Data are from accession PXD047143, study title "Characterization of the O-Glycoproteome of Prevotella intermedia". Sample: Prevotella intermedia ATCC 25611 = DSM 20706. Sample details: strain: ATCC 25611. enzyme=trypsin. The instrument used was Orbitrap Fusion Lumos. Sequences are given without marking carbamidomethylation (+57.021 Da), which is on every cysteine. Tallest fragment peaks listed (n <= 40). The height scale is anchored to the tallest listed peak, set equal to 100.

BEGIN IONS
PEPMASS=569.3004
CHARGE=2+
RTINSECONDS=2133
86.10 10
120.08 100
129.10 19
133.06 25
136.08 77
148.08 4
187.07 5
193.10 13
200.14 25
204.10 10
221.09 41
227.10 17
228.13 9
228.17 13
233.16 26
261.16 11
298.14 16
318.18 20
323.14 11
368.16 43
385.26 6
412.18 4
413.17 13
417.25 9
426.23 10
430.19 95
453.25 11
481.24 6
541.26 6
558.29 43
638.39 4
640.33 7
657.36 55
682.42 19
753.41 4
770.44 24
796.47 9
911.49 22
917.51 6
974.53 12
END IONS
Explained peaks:
- y1 +N, 133.06
- y2 +A, 204.10
- y4 +PE, 430.19
- y5 +K, 558.29
- y6 +V, 657.36
- y7 +I, 770.44
- y8 +F, 917.51
- y9 +G, 974.53
- b2 +YG, 221.09
- b3 +F, 368.16
- b4 +I, 481.24
- y2-NH3, 187.07
- y4-H2O, 412.18
- y4-NH3, 413.17
- y5-NH3, 541.26
- y6-NH3, 640.33
- y7-NH3, 753.41
- a2, 193.10
- a4, 453.25
- int. PE, 227.10
- int. VK, 228.17
- int. FI-CO, 233.16
- int. FI, 261.16
- int. PEA, 298.14
- int. GFI, 318.18
- int. GFIV, 417.25
- int. KPEA, 426.23
- immonium L/I, 86.10
- immonium F, 120.08
- immonium Y, 136.08
Peptide matches:
1. YGFIVKPEAN | 99%
Elemental formula: C54H80N12O15; Theoretical neutral mass: 1136.5866 Da; Error: -0.3 ppm; Share of listed intensity explained: 85%; Bonds covered: 8 of 9; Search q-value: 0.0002; Measured neutral mass: 1136.586 Da; Residues whose order the peaks leave open: P7-E8